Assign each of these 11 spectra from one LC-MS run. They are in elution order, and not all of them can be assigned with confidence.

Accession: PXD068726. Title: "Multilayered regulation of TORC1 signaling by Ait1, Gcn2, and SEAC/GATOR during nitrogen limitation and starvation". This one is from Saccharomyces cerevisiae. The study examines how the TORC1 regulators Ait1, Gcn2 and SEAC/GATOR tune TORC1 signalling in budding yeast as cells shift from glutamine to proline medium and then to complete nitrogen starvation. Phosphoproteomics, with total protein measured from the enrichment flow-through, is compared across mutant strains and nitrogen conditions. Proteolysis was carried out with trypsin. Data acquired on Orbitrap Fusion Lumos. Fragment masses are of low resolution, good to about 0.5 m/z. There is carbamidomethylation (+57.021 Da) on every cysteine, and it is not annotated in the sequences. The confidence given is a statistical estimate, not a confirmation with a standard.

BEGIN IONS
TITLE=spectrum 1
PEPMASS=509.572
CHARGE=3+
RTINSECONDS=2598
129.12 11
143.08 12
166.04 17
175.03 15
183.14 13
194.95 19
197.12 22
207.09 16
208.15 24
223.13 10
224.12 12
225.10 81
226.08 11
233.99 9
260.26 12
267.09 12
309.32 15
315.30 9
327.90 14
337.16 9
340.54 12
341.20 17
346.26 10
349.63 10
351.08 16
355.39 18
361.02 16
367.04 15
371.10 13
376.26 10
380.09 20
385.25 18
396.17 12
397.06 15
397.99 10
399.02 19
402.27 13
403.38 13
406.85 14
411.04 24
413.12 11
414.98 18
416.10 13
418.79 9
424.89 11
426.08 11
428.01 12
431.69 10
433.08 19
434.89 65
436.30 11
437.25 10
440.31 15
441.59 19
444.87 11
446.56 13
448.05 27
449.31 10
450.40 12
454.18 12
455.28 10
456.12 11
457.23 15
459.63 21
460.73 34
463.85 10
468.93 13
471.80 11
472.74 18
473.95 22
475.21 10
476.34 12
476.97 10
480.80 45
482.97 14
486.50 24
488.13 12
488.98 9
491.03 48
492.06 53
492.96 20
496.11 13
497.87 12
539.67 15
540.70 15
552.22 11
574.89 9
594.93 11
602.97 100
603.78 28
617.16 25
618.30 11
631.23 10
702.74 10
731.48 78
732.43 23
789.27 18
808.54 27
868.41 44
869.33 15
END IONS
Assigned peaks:
mz,ion
175.03,y1+
731.48,y6+
868.41,y7+
434.89,y7++
491.03,y8++
480.80,y12+++
602.97,y11-H3PO4++
351.08,b4-H3PO4+
406.85,b8-H3PO4++
197.12,a2+
225.10,b2+ or b4++
732.43,y6+ 13C
869.33,y7+ 13C
Sequences that fit:
  SHGS(+79.97)PIHNNQLSR, 98%
Formula: C59H96N23O23P | Explained intensity: 31% | Observed mass: 1525.694 Da | Stretches of unproven order: H2-P5, N8-S12

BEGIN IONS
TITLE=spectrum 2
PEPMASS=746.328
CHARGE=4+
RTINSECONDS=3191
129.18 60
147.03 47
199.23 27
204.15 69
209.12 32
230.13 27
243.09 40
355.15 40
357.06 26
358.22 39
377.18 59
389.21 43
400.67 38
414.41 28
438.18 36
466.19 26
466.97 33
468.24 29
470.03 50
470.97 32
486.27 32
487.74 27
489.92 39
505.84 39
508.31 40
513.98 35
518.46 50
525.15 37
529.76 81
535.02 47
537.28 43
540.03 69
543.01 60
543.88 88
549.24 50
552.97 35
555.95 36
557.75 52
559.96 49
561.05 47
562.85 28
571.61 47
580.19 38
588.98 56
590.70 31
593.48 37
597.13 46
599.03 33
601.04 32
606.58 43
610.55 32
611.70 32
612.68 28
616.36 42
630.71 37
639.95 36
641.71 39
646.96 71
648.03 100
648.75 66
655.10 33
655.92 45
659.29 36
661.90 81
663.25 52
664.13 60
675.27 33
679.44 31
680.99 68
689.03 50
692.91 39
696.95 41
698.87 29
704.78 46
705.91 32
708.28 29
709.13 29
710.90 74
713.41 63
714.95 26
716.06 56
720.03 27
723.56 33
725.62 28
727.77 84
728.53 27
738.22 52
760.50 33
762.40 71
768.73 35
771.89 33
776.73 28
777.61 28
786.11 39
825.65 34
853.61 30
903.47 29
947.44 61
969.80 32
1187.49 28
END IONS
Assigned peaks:
mz,ion
147.03,y1+
204.15,y2+
675.27,y6+
762.40,y7+
947.44,y9+
716.06,y13++
209.12,b2+
825.65,b15++
1187.49,y11-NH3+
466.19,b9-H3PO4++
776.73,b14++ or b15-H3PO4++
Sequences that fit:
  HAS(+79.97)VSHNSQGPQNQPEQEGQSDQDIGK, 75%
  HASVS(+79.97)HNSQGPQNQPEQEGQSDQDIGK, 15%
  HASVSHNS(+79.97)QGPQNQPEQEGQSDQDIGK, 5%
These differ only in where the modification sits.
Observed mass: 2981.283 Da

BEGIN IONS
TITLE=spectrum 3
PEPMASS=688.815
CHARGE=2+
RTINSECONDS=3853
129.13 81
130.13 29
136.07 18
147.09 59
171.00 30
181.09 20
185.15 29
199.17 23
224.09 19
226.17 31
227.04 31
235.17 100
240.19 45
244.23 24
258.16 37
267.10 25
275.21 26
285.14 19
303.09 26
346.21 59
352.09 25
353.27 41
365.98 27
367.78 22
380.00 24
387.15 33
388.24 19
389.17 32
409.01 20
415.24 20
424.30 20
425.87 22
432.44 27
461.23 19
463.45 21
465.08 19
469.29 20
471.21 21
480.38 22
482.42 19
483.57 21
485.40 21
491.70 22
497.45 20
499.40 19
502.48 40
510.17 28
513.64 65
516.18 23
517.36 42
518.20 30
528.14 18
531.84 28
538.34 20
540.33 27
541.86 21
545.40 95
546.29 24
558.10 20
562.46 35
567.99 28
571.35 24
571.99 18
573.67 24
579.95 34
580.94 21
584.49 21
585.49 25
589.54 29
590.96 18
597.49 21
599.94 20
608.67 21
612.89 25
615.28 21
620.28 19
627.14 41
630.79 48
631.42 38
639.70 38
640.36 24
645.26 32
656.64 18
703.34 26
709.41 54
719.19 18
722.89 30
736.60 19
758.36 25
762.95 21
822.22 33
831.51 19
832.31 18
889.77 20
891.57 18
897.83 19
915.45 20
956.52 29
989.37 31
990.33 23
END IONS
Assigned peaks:
mz,ion
147.09,y1+
275.21,y2+
517.36,y4+
235.17,b2+
989.37,b8+
129.13,y1-H2O+
915.45,y8-H3PO4+
346.21,b3-H2O+
639.70,parent-H3PO4++
990.33,b8+ 13C
Sequences that fit:
  HPES(+79.97)SLEELQK, 65%
  HPESS(+79.97)LEELQK, 30%
These differ only in where the modification sits.
Observed mass: 1375.615 Da

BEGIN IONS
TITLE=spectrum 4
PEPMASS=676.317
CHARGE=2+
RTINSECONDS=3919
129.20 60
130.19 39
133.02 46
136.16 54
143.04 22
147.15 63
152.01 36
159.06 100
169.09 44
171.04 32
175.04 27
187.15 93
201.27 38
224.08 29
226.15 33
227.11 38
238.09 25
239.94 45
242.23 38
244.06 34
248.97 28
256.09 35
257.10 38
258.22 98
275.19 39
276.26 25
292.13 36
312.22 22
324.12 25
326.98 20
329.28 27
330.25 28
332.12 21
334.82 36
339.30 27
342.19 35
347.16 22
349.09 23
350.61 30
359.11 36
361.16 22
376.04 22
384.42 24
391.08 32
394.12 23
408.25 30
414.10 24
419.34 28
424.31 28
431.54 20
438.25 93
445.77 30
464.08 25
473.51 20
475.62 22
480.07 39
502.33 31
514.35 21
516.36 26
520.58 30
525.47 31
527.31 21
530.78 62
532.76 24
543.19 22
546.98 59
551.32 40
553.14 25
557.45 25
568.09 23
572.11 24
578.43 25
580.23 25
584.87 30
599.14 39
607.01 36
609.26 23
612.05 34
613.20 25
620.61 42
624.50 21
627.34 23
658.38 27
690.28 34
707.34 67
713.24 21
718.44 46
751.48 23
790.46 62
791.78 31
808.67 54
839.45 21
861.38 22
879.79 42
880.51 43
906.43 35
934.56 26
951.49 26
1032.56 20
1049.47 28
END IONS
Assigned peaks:
mz,ion
147.15,y1+
275.19,y2+
438.25,y3+
551.32,y4+
718.44,y5+
906.43,y7+
187.15,b2+
707.34,y6-H3PO4+
169.09,b2-H2O+
159.06,a2+
347.16,a4+
1049.47,a10+
136.16,immonium Y
Sequences that fit:
  VSSTATSS(+79.97)IYQK, 55%
  VSSTATS(+79.97)SIYQK, 30%
  VSSTAT(+79.97)SSIYQK, 10%
These differ only in where the modification sits.
Observed mass: 1350.619 Da

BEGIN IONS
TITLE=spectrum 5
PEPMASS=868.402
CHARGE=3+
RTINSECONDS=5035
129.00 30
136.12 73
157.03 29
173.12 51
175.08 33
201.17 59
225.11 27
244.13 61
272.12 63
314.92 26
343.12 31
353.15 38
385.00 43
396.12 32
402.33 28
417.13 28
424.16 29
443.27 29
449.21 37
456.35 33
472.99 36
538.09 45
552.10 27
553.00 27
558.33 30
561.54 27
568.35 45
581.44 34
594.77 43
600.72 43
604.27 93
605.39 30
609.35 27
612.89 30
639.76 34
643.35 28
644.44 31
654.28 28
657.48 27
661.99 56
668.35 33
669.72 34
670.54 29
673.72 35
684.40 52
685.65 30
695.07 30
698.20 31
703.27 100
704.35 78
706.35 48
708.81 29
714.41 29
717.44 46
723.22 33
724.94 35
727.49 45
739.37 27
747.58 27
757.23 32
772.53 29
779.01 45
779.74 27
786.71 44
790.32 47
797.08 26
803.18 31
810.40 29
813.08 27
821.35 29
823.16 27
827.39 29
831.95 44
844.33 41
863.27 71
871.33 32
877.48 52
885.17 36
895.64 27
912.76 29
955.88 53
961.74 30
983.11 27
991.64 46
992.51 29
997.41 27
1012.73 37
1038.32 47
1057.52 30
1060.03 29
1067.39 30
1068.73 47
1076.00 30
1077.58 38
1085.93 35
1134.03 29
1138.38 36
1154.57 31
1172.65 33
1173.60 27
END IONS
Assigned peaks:
mz,ion
175.08,y1+
402.33,y3+
604.27,y5+
703.27,y6+
790.32,y7+
877.48,y8+
1138.38,y10+
844.33,y15++
201.17,b2+
272.12,b3+
343.12,b4+
157.03,y1-H2O+
827.39,b9-H2O+
684.40,b15-H3PO4++
173.12,a2+
244.13,a3+
558.33,a6+
991.64,y9+ or b20-H2O++
605.39,y5+ 13C
Sequences that fit:
  TVAADQSATAPSS(+79.97)PTM(+15.99)NSSVTTINR, 55%
  TVAADQSATAPSSPT(+79.97)M(+15.99)NSSVTTINR, 20%
  TVAADQSATAPS(+79.97)SPTM(+15.99)NSSVTTINR, 15%
These differ only in where the modification sits.
Observed mass: 2602.184 Da

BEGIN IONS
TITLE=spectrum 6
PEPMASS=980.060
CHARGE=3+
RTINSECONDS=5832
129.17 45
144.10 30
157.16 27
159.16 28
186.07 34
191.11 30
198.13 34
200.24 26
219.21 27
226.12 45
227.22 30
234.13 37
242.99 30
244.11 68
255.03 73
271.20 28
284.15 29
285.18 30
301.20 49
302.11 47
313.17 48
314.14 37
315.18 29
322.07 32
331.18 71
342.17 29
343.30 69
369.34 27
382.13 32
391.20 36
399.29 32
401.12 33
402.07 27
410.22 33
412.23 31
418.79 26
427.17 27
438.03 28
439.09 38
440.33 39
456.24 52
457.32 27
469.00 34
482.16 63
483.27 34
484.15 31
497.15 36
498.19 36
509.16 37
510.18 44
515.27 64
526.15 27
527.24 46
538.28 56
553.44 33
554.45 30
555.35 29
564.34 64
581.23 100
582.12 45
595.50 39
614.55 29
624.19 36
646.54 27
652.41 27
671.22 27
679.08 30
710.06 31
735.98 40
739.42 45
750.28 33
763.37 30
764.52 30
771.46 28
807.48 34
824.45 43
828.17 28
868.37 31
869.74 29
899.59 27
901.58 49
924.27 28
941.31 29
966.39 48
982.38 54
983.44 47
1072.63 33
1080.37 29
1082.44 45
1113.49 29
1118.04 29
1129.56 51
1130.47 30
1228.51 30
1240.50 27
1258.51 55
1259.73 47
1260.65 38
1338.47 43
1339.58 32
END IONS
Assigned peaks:
mz,ion
234.13,y2+
331.18,y3+
498.19,y4+
750.28,y6+
966.39,y8+
1080.37,y9+
553.44,y14+++
159.16,b3++
652.41,y6-H3PO4+
868.37,y8-H3PO4+
982.38,y9-H3PO4+
1129.56,y10-H3PO4+
1258.51,y11-H3PO4+
771.46,b8-H3PO4+
807.48,b17-H3PO4++
515.27,y5-H3PO4+ or y13+++
941.31,b10-H3PO4+ or y17-H2O++
1130.47,y10-H3PO4+ 13C
Sequences that fit:
  TSQS(+79.97)NVGDAVGNADSVEFNSEHDS(+79.97)PSK, 50%
  TS(+79.97)QSNVGDAVGNADSVEFNSEHDS(+79.97)PSK, 35%
  T(+79.97)SQSNVGDAVGNADSVEFNSEHDS(+79.97)PSK, 5%
These differ only in where the modification sits.
Observed mass: 2937.158 Da

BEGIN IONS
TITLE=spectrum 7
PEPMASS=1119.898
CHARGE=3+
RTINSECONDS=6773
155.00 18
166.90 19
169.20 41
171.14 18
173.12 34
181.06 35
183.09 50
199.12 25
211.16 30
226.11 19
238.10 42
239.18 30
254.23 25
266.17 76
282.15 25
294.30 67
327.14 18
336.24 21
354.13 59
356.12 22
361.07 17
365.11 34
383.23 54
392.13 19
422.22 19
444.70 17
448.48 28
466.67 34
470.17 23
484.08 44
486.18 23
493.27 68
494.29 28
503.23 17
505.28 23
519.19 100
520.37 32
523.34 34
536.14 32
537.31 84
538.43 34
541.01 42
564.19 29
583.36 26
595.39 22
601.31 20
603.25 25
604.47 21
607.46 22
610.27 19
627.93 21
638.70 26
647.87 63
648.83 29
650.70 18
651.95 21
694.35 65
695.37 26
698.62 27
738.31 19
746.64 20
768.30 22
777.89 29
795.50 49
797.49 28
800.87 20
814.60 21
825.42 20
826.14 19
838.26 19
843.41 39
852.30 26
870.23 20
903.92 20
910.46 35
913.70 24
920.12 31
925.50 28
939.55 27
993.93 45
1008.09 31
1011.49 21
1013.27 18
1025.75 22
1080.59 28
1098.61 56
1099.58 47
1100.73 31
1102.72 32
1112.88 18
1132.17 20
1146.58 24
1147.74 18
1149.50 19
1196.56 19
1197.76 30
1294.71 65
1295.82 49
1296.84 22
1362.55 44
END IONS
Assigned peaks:
mz,ion
694.35,y6+
795.50,y7+
910.46,y8+
1011.49,y9+
1098.61,y10+
1197.76,y11+
1294.71,y12+
647.87,y12++
698.62,y13++
797.49,y15++
1362.55,y27++
173.12,b2+
354.13,b3+
564.19,b5+
1080.59,y10-H2O+
537.31,b6-H3PO4+
538.43,b6-H3PO4+ 13C
695.37,y6+ 13C
1099.58,y10+ 13C
1295.82,y12+ 13C
Sequences that fit:
  ATT(+79.97)PIAPGVESASQSISSTPTPVSTDTPLHTVK, 55%
  ATTPIAPGVESASQSISS(+79.97)TPTPVSTDTPLHTVK, 10%
  ATTPIAPGVESASQSIS(+79.97)STPTPVSTDTPLHTVK, 5%
  ATTPIAPGVESASQSISST(+79.97)PTPVSTDTPLHTVK, 5%
These differ only in where the modification sits.
Observed mass: 3356.672 Da

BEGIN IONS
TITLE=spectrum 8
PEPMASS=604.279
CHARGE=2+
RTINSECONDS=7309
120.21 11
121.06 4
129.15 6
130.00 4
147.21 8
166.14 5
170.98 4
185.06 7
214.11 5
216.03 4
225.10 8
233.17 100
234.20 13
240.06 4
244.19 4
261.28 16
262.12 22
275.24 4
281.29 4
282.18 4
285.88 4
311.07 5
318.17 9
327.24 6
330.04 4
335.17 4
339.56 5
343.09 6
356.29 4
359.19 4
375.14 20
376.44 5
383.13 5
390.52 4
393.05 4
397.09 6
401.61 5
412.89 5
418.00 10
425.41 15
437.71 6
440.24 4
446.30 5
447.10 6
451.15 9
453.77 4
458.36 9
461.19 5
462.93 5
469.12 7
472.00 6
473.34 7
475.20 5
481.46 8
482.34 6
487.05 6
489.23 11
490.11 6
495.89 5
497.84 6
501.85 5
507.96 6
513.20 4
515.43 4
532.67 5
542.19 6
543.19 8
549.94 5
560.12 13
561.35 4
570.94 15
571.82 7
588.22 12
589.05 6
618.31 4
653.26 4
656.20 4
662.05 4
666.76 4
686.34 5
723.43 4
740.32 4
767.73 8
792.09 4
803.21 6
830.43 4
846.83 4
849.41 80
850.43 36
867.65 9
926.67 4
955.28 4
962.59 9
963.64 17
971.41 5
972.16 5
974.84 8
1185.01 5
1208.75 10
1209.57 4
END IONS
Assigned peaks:
mz,ion
147.21,y1+
262.12,y2+
375.14,y3+
489.23,y4+
723.43,y6+
261.28,b2+
318.17,b3+
618.31,y5-H2O+
849.41,y8-H3PO4+
425.41,y8-H3PO4++
962.59,y9-H3PO4+
233.17,a2+
850.43,y8-H3PO4+ 13C
Sequences that fit:
  FLGS(+79.97)SFNIDK, 70%
  FLGSS(+79.97)FNIDK, 30%
These differ only in where the modification sits.
Observed mass: 1206.543 Da

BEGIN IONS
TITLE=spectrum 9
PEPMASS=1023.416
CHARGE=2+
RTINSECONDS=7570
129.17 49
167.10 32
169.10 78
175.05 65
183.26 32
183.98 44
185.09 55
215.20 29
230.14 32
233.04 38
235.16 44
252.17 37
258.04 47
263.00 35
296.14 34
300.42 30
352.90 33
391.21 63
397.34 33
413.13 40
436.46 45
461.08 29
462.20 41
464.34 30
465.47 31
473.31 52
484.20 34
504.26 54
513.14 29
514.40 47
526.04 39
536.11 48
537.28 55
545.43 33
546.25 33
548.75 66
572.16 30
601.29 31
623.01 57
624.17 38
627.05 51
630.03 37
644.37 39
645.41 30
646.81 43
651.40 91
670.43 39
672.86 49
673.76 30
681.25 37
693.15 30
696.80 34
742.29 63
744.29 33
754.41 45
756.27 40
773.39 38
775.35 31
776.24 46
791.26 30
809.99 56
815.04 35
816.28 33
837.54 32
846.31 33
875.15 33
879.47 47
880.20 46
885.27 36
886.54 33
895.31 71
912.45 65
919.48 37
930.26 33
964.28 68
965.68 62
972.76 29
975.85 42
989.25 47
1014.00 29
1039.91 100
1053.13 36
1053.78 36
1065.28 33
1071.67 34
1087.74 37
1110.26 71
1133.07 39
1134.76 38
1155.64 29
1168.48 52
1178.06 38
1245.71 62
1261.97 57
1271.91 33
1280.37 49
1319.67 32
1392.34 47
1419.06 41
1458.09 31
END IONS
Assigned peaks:
mz,ion
175.05,y1+
391.21,y3+
504.26,y4+
651.40,y5+
230.14,b2+
1280.37,b11+
413.13,b4-H3PO4+
756.27,b7-H3PO4+
1014.00,parent-H2O++
Sequences that fit:
  DNNS(+79.97)VEDNNPTDFLTDR, 80%
  DNNSVEDNNPT(+79.97)DFLTDR, 5%
These differ only in where the modification sits.
Observed mass: 2044.817 Da

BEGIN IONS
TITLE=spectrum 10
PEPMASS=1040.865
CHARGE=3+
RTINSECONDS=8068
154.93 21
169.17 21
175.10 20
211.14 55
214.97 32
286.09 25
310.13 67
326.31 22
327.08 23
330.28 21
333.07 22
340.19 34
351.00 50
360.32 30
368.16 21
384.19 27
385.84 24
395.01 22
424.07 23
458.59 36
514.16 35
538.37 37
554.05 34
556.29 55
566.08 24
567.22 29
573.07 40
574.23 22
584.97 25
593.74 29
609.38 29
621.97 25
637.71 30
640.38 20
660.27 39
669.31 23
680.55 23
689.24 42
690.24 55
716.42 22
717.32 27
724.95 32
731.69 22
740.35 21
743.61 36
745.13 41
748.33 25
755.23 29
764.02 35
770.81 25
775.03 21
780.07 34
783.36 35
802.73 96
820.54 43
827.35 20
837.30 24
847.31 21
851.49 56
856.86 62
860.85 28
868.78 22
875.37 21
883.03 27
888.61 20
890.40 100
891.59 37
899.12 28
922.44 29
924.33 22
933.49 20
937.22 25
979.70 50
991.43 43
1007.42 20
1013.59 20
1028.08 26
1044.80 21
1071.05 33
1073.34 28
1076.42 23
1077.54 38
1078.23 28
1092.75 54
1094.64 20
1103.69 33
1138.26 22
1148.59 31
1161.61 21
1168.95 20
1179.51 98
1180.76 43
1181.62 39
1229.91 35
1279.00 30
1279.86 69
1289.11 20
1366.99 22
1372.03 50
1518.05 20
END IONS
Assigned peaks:
mz,ion
175.10,y1+
567.22,y4+
890.40,y7+
991.43,y8+
1179.51,y10+
395.01,b4+
1077.54,b11+
1013.59,y18-H2O++
875.37,b9-H2O+
1076.42,b12-H3PO4+
660.27,b14-H3PO4++ or b7-NH3+
922.44,b19-H3PO4++ or b18++
891.59,y7+ 13C
Sequences that fit:
  GGLS(+79.97)PGKSELAPIEESPIVSTTPLIYNDR, 95%
  GGLSPGKS(+79.97)ELAPIEESPIVSTTPLIYNDR, 5%
These differ only in where the modification sits.
Formula: C134H219N34O49P | Explained intensity: 16% | Observed mass: 3119.573 Da | Stretches of unproven order: G1-S4, P5-A11, P12-V19, S20-T21, P23-I25, Y26-D28

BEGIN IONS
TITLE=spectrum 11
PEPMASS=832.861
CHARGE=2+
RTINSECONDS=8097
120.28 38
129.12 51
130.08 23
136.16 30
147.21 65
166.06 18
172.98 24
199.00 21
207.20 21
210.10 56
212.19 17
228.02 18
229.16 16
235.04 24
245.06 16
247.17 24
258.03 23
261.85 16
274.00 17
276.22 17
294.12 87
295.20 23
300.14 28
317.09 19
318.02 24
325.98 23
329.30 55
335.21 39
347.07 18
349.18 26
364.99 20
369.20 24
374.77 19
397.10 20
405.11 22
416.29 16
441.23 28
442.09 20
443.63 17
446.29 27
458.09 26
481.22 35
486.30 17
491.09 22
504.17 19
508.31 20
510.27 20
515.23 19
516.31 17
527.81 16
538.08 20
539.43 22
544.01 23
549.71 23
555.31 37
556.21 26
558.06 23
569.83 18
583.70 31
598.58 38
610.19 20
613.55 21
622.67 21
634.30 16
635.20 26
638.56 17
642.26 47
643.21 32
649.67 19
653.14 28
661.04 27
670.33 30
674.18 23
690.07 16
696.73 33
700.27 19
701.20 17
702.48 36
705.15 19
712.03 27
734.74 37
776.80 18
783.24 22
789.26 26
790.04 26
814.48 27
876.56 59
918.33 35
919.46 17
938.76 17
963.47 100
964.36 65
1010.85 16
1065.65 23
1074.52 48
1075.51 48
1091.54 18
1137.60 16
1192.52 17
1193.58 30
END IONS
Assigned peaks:
mz,ion
147.21,y1+
294.12,y2+
441.23,y3+
555.31,y4+
642.26,y5+
876.56,y7+
963.47,y8+
1091.54,y9+
1192.52,y10+
325.98,b3+
702.48,b6+
129.12,y1-H2O+
276.22,y2-H2O+
228.02,b3-H3PO4+
789.26,b7+ or y6+
120.28,immonium F
964.36,y8+ 13C
Sequences that fit:
  AS(+79.97)SFTQSSFSNFFK, 60%
  ASS(+79.97)FTQSSFSNFFK, 35%
These differ only in where the modification sits.
Observed mass: 1663.707 Da